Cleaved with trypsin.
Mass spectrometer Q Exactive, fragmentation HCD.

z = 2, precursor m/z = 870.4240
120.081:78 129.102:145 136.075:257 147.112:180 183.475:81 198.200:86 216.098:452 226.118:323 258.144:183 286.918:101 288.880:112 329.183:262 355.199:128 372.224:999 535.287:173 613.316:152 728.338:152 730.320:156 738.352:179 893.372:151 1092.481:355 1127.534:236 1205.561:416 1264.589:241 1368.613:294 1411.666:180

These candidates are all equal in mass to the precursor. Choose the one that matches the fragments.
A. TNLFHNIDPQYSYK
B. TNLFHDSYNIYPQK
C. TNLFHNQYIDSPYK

Option B. Matched b and y ions: 7 for A, 13 for B and 7 for C.

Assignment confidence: 0.99
Peaks accounted for: {"147.11": "y(1)", "372.22": "y(3)", "535.29": "y(4)", "1127.53": "y(9)", "1264.59": "y(10)", "1411.67": "y(11)", "216.10": "b(2)", "329.18": "b(3)", "613.32": "b(5)", "728.34": "b(6)", "1092.48": "b(9)", "1205.56": "b(10)", "1368.61": "b(11)", "129.10": "y(1)-H2O", "258.14": "y(2)-NH3", "355.20": "y(3)-NH3", "226.12": "internal PQ", "120.08": "F immonium", "136.08": "Y immonium"}